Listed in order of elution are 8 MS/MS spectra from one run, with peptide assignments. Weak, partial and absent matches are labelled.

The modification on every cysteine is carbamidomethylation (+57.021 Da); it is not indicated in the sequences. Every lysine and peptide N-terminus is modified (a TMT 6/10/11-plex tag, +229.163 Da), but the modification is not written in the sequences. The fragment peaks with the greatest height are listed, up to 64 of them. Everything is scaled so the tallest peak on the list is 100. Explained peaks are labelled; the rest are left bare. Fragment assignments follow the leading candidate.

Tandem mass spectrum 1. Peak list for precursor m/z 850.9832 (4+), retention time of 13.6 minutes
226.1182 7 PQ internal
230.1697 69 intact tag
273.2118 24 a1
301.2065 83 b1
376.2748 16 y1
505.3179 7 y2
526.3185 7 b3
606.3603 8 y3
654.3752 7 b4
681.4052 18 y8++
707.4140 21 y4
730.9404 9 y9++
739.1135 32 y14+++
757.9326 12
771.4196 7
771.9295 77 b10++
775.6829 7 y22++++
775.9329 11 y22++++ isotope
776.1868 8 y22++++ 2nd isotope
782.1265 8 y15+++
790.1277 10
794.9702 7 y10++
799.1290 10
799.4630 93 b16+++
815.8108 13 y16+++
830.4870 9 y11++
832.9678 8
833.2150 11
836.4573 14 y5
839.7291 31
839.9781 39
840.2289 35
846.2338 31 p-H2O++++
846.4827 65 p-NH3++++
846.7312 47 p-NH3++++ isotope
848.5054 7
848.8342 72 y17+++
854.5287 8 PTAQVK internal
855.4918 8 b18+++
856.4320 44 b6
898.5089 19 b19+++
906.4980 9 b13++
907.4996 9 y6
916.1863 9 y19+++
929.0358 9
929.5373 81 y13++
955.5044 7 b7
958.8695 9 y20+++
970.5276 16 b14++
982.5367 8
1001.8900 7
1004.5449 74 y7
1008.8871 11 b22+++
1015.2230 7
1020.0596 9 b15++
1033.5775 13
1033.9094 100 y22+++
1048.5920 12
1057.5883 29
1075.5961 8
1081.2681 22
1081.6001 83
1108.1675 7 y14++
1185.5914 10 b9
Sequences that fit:
#1 APQQSDVTEKPTAQVKPAETTEK isolated at M+1 99%

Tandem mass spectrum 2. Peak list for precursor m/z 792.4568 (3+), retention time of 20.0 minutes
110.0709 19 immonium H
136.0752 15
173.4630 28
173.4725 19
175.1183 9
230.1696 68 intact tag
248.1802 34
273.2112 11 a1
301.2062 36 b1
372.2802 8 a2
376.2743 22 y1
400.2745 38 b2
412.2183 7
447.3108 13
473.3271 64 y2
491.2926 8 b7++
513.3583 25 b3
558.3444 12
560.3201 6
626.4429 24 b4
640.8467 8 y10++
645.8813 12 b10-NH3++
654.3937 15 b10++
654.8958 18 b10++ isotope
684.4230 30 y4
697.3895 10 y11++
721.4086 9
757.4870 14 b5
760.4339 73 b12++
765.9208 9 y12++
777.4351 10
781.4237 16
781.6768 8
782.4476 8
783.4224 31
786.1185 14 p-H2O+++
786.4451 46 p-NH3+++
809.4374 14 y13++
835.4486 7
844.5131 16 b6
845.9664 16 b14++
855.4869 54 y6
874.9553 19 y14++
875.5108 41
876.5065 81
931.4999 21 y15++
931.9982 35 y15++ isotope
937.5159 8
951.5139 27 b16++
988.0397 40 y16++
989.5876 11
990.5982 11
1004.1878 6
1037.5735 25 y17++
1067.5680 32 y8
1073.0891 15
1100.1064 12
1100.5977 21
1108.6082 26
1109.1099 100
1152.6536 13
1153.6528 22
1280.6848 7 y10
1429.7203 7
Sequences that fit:
#1 AVILMSHLGRPN(deam)GNPNPK isolated at M+1 90%

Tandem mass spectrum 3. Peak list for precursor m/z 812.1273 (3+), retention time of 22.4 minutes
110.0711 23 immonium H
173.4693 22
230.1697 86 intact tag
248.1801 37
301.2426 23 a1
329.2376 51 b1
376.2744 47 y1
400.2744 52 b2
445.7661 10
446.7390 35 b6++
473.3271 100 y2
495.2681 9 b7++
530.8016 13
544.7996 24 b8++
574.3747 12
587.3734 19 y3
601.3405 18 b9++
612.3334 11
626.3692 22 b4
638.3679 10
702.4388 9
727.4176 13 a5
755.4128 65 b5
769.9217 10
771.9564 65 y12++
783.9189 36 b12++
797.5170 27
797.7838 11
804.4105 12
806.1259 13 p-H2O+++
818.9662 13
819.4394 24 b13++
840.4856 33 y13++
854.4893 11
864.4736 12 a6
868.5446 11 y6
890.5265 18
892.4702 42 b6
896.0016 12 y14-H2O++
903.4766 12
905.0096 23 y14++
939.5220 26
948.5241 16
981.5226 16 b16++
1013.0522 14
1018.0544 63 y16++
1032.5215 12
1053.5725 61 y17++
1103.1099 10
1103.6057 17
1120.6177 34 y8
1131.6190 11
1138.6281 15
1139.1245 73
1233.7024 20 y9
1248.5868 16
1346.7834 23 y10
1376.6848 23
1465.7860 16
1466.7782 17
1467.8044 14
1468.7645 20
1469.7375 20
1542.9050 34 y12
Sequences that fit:
#1 VAPEEHPVLLTEAPINPK, carrying a sodium ion in place of a proton (+21.982 Da) at an undetermined site 90%

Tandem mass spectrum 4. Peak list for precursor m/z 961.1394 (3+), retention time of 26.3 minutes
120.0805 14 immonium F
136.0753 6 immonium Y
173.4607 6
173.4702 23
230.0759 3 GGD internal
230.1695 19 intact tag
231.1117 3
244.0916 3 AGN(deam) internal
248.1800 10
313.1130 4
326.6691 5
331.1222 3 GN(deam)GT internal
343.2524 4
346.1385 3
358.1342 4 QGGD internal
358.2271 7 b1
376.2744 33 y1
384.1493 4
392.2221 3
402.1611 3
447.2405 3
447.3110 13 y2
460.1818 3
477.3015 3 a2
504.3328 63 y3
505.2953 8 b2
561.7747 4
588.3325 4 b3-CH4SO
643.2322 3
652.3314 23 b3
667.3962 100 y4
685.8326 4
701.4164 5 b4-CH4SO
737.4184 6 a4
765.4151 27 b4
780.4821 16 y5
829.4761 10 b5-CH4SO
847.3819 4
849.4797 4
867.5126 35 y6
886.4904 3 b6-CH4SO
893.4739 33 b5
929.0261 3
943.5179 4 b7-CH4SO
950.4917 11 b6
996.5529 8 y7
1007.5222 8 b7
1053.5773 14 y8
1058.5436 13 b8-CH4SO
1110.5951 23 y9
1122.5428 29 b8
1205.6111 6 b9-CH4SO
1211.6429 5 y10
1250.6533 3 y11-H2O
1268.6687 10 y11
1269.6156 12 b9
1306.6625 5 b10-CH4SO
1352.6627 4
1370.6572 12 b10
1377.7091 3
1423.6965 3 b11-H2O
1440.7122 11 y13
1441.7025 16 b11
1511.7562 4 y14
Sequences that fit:
#1 QFM(ox)IQGGDFTAGN(deam)GTGGESIYGAK 95%

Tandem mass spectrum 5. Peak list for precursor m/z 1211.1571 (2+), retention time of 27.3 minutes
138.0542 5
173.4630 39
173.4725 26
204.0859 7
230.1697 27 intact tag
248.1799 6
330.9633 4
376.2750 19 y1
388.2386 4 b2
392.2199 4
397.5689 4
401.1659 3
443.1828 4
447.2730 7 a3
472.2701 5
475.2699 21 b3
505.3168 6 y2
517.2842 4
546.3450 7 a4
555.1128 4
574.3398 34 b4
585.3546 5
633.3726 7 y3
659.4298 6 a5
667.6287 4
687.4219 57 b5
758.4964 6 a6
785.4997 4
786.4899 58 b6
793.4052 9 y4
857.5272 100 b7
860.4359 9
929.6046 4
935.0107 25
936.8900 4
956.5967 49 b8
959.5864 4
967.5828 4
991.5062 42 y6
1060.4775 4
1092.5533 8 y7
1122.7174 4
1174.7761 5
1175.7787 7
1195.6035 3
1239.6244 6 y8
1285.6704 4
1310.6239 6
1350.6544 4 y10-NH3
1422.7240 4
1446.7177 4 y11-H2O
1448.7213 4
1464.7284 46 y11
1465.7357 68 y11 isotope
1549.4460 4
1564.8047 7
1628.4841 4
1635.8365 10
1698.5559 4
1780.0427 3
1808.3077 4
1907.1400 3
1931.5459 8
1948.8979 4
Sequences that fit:
#1 GTSVLVAVPGAFTPTCQEK isolated at M+1 65%

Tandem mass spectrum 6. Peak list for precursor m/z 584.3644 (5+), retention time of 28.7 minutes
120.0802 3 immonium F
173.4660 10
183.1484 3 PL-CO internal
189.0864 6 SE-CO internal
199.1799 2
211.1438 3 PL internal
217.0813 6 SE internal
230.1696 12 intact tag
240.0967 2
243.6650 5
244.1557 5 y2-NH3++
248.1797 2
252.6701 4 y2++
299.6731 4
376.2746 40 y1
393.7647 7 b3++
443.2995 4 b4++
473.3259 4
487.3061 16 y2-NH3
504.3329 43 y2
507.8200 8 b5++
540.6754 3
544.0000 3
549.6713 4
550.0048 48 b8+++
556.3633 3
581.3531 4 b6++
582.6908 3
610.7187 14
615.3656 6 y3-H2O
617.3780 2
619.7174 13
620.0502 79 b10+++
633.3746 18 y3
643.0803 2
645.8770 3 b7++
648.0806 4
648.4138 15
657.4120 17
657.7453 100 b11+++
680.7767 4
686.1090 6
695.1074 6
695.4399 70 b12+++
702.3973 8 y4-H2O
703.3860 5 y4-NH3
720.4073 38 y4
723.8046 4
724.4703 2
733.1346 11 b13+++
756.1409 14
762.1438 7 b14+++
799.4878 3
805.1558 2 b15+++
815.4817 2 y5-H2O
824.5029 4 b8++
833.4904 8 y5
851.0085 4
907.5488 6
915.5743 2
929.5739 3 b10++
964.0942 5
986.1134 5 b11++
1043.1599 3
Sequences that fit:
#1 AQKVEFEKPLILLSEQK isolated at M+1 99%

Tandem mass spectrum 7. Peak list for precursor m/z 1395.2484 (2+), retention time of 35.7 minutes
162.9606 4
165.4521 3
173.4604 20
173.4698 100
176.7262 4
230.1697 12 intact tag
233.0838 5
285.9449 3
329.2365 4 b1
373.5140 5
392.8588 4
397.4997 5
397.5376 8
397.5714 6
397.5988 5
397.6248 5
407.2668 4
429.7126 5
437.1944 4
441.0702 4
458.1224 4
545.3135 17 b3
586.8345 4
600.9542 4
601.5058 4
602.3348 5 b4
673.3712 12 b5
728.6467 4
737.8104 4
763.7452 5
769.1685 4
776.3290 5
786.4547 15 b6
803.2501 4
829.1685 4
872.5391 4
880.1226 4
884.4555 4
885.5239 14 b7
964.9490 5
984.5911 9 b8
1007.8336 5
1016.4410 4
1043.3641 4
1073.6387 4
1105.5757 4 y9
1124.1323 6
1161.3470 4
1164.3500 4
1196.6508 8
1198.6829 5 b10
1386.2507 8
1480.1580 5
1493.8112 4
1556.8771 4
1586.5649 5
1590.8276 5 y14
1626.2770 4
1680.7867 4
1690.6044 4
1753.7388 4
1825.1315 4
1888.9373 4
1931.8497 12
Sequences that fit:
#1 VTDGALVVVDTVEGVCVQTETVLR isolated at M+1 90%

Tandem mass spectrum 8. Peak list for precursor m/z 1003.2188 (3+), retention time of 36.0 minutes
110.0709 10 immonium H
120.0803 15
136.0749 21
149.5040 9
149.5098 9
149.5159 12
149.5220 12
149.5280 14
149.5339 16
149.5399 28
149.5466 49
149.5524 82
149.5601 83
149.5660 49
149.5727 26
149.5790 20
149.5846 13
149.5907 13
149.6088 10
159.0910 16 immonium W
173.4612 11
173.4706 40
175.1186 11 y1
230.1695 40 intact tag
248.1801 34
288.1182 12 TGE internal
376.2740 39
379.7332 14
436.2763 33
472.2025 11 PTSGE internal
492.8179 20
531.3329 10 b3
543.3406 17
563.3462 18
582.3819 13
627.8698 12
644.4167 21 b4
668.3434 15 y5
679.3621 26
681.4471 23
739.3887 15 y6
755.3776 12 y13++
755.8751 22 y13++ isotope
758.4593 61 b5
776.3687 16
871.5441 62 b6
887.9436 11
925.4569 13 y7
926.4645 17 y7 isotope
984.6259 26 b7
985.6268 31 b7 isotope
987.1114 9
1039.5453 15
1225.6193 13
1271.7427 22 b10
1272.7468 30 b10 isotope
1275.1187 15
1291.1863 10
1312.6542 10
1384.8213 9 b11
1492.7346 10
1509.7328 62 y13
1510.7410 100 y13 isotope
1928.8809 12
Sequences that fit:
#1 STLINLLTGELIPTSGEIWAHENIR isolated at M+1 99%

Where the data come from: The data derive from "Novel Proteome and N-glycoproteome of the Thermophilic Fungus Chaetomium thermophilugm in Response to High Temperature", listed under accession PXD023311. The sample originates from Thermochaetoides thermophila. Sample details: strain: CGMCC 3.17990; material: mycelium; medium: CCM medium; time: 3 days growth; temperature: 30, 50 and 55 °C mixed in one TMT set; fraction: 16. The protease here was trypsin. Mass spectrometer Q Exactive Plus, fragmentation HCD.